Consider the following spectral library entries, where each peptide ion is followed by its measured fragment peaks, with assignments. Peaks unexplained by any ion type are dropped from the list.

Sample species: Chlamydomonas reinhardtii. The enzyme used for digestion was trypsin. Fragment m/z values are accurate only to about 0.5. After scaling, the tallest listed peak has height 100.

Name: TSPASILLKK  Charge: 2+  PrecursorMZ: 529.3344
  mz[189.10]=3 (b_2)
  mz[435.36]=100 (y_8^2)
  mz[520.28]=13 (precursor-H2O^2)
  mz[701.46]=2 (y_6)
  mz[772.48]=2 (y_7)
  mz[869.59]=12 (y_8)
  mz[870.63]=6 (y_8 iso1)
Reliability: high, 99%

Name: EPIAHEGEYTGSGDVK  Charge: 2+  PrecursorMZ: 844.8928
  mz[246.20]=2 (y_2)
  mz[401.17]=4 (y_4-NH3)
  mz[530.43]=3 (b_5-H2O)
  mz[639.98]=4 (y_12^2)
  mz[659.32]=4 (b_6-H2O)
  mz[663.39]=2 (y_7)
  mz[675.49]=6 (y_13^2)
  mz[780.53]=8 (y_15^2)
  mz[826.61]=14 (y_8)
  mz[827.42]=7 (y_8 iso1)
  mz[836.15]=100 (precursor-H2O^2)
  mz[1008.58]=2 (b_9-H2O)
  mz[1012.56]=5 (y_10)
  mz[1013.47]=2 (y_10 iso1)
  mz[1141.58]=6 (y_11)
  mz[1142.61]=3 (y_11 iso1)
  mz[1278.72]=3 (y_12)
  mz[1279.75]=2 (y_12 iso1)
  mz[1425.70]=9 (b_14-H2O)
  mz[1426.66]=7 (b_14-H2O iso1)
  mz[1443.73]=4 (b_14)
Reliability: high, 99%

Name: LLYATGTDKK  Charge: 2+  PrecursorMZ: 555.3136
  mz[199.09]=29 (a_2)
  mz[227.17]=19 (b_2)
  mz[257.13]=7 (y_2-H2O)
  mz[275.16]=32 (y_2)
  mz[390.15]=13 (y_3 or b_3)
  mz[433.28]=15 (a_4)
  mz[442.36]=95 (y_8^2)
  mz[461.26]=12 (b_4)
  mz[491.35]=6 (y_4)
  mz[498.86]=31 (y_9^2)
  mz[546.17]=73 (precursor-H2O^2)
  mz[548.33]=22 (y_5)
  mz[649.31]=26 (y_6)
  mz[650.27]=12 (y_6 iso1)
  mz[720.32]=37 (y_7)
  mz[721.36]=15 (y_7 iso1)
  mz[817.37]=11 (b_8-H2O)
  mz[835.36]=35 (b_8)
  mz[836.36]=13 (b_8 iso1)
  mz[883.40]=100 (y_8)
  mz[884.39]=53 (y_8 iso1)
  mz[963.46]=6 (b_9)
Reliability: high, 99%